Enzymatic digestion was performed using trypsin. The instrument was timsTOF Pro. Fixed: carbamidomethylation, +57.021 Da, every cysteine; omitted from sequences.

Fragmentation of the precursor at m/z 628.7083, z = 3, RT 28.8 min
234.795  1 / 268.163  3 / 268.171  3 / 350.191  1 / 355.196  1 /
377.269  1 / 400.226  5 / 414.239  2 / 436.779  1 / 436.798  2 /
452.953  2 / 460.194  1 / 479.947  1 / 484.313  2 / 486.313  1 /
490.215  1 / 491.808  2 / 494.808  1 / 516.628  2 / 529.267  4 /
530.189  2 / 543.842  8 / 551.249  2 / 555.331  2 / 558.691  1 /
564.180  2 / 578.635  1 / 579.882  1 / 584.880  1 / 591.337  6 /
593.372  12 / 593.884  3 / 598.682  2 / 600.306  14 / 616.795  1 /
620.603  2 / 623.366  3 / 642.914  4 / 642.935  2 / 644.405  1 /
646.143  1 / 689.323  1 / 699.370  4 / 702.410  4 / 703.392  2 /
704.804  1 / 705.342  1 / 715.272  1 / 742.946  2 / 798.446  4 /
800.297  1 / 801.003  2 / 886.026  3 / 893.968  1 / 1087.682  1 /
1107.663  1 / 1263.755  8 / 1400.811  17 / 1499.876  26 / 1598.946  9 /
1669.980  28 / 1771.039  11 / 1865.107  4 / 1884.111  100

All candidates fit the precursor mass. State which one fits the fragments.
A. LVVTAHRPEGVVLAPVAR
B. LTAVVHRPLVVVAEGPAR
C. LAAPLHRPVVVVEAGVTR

B
How many b and y ions does each candidate match? 6 for A, 19 for B and 2 for C.

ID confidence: very strong
Fragment assignments: b3-18 = 268.163, y7(2+) = 350.191, y4 = 400.226, b5 = 484.313, y5 = 529.267, b10(2+) = 543.842, b11(2+) = 593.372, y6 = 600.306, y12-18(2+) = 623.366, b12(2+) = 642.914, y7 = 699.370, b14(2+) = 742.946, y8 = 798.446, y17(2+) = 886.026, y11 = 1107.663, y12 = 1263.755, y13 = 1400.811, y14 = 1499.876, y15 = 1598.946, y16 = 1669.980, y17 = 1771.039, prec = 1884.111